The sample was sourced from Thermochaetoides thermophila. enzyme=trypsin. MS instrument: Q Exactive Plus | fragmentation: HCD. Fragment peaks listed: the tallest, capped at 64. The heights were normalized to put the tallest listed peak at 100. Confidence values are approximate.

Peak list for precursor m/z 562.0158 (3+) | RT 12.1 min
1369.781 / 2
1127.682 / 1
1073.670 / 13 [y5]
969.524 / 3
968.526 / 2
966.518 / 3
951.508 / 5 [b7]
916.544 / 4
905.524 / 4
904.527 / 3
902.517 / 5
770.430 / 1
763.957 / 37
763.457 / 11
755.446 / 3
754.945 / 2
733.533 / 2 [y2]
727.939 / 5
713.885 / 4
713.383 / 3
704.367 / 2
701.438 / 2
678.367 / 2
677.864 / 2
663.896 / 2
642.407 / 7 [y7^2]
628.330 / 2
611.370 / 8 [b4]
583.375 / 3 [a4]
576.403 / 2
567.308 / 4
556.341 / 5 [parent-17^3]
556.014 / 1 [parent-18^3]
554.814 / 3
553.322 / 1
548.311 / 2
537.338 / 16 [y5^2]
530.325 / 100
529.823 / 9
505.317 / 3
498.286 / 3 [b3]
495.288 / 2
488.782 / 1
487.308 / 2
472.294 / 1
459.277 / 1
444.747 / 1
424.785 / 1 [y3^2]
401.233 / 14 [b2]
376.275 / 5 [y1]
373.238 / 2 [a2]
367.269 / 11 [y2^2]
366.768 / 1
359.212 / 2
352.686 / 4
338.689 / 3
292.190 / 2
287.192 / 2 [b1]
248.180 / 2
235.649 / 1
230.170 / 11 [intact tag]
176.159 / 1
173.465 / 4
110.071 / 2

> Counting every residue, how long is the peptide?
The peptide has 9 residues.

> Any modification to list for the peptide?
Yes. To be listed: a TMT 6/10/11-plex tag on the N-terminus, a TMT 6/10/11-plex tag on K8 and a TMT 6/10/11-plex tag on K9.

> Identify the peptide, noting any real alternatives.
#1 [+229.1629]-GNPIPQDK[+229.1629]K[+229.1629] (0.99)

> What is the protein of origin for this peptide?
Fatty acid hydroxylase domain-containing protein (CTHT_0019590, G0S343, Chaetomium thermophilum), residues 312 to 320.

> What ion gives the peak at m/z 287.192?
The peak at m/z 287.192 is b1: the first residue (G), charge 1+.

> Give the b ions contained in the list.
b1, b2, b3, b4 and b7.